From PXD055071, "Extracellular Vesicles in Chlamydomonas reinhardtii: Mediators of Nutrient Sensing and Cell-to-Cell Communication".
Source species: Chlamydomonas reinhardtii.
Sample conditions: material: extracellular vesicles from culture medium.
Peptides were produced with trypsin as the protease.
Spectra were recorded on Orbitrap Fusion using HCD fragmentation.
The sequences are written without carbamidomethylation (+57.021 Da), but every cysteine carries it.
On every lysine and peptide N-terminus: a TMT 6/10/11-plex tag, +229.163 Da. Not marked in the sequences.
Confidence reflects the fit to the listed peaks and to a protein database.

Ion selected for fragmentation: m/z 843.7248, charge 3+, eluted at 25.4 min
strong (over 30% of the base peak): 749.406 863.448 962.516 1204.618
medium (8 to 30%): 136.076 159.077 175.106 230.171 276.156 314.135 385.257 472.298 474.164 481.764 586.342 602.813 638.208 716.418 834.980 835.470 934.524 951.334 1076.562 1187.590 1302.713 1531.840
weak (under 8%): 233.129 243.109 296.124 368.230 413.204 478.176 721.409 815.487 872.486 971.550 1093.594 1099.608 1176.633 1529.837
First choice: LEGGYNVNQPYGCCPTDVTGV
Estimated confidence: highly likely
Modifications: only the fixed ones
Error: +0.4 ppm
Matched intensity: 72%
Cleavages seen: 9 of 20
Stretches of unproven order: L1-E2, P10-V18, G20-V21
Fragment matches: Imm-Y (136.076); TG internal (159.077); y(2) (175.106); whole tag (230.171); NQ internal (243.109); y(3) (276.156); PTD-H2O internal (296.124); PTD internal (314.135); PTDV internal (413.204); b(2) (472.298); CPTD internal (474.164); PYGC internal (478.176); b(4) (586.342); PYGCC internal (638.208); a(5) (721.409); b(5) (749.406); b(6) (863.448); a(7) (934.524); b(7) (962.516); b(8) (1076.562); b(9)-NH3 (1187.590); b(9) (1204.618)